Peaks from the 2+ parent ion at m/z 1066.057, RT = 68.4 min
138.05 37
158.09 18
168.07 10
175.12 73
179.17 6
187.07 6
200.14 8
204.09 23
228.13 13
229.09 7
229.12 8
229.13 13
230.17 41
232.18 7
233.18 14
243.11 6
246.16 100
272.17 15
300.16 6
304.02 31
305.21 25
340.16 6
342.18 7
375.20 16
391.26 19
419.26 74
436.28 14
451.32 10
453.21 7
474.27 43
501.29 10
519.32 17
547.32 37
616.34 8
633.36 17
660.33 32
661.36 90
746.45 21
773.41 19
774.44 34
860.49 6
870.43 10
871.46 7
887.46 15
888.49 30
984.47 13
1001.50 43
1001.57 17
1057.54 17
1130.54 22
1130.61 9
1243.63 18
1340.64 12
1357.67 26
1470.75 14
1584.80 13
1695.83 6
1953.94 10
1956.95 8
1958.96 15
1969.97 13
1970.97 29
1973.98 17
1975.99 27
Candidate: [TMTpro]-NQNINLENNLGEVEAR
ID confidence: 99%
Modified residues: a TMTpro tag on the N-terminus
Elemental formula: C82[13C]7H148N26[15N]2O32
Theoretical neutral mass: 2130.0990 Da
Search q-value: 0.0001
Taxon: Rattus norvegicus
Precursor neutral mass: 2130.099 Da
Residues whose order the peaks leave open: G11-E12
Peak labels: y2 = 246.16, b3 = 661.36, b1 = 419.26, y1 = 175.12, y4 = 474.27, y9 = 1001.50, b2 = 547.32, b4 = 774.44, y6 = 660.33, b5 = 888.49, y12 = 1357.67, tag ion = 305.21, y10 = 1130.54, a4 = 746.45, y7 = 773.41, a1 = 391.26, y11 = 1243.63, y1-NH3 = 158.09, parent-NH3(2+) = 1057.54, a2 = 519.32, b6 = 1001.57, a3 = 633.36, y3 = 375.20, y8 = 887.46, y13 = 1470.75, y2-NH3 = 229.13, y9-NH3 = 984.47, internal NI = 228.13, y14 = 1584.80, y12-NH3 = 1340.64, y8-NH3 = 870.43, b7 = 1130.61, internal NI-CO = 200.14, internal EV = 229.12, internal NIN = 342.18, internal NN = 229.09, b5-NH3 = 871.46, internal GE = 187.07, internal QN = 243.11, internal LGE = 300.16, y15-NH3 = 1695.83, a5 = 860.49

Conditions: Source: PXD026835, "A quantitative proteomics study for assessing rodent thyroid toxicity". Species of origin: Rattus norvegicus. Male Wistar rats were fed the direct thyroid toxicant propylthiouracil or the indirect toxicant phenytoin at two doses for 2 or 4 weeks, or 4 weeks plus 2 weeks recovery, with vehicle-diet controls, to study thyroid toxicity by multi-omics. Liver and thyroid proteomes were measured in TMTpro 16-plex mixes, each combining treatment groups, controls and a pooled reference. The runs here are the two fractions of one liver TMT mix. Sample details: strain: Wistar (RjHan:WI), male; material: liver; fraction: 2. Proteolysis: trypsin. MS instrument: Q Exactive HF | fragmentation: HCD.